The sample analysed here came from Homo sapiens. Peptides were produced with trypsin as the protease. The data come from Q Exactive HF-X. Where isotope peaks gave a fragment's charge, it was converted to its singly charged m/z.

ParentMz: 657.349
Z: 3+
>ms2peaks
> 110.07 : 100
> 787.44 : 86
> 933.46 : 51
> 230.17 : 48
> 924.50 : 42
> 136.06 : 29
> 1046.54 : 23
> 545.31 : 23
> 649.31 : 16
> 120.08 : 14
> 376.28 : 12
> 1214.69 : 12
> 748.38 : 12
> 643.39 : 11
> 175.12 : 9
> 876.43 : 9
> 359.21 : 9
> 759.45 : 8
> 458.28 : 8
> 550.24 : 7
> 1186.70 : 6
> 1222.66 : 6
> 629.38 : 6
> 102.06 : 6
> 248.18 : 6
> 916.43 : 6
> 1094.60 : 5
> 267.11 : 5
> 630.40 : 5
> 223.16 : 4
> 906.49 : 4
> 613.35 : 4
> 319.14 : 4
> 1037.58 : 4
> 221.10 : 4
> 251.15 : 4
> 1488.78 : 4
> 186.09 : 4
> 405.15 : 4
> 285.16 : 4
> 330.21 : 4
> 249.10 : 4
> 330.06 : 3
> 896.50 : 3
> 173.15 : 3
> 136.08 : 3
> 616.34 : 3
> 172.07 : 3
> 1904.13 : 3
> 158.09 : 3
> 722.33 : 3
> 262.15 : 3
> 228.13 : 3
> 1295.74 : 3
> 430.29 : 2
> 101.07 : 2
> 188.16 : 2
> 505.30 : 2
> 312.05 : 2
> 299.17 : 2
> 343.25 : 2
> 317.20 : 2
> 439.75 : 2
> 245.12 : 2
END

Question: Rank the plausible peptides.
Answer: (+229.16)-EVSIEHLGQVVQC(+57.02)SR [99%]

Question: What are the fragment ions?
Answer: 175.12 (y1); 262.15 (y2); 550.24 (y4); 649.31 (y5); 748.38 (y6); 876.43 (y7); 933.46 (y8); 1046.54 (y9); 359.21 (b1); 458.28 (b2); 545.31 (b3); 787.44 (b5); 924.50 (b6); 1037.58 (b7); 1094.60 (b8); 1222.66 (b9); 158.09 (y1-NH3); 245.12 (y2-NH3); 405.15 (y3-NH3); 267.11 (y4-NH3++); 916.43 (y8-NH3); 906.49 (b6-H2O); 430.29 (a2); 759.45 (a5); 896.50 (a6); 186.09 (internal GQ); 223.16 (internal HL-CO); 228.13 (internal QV); 251.15 (internal HL); 285.16 (internal GQV); 299.17 (internal LGQ); 101.07 (immonium Q); 102.06 (immonium E); 110.07 (immonium H); 230.17 (whole tag)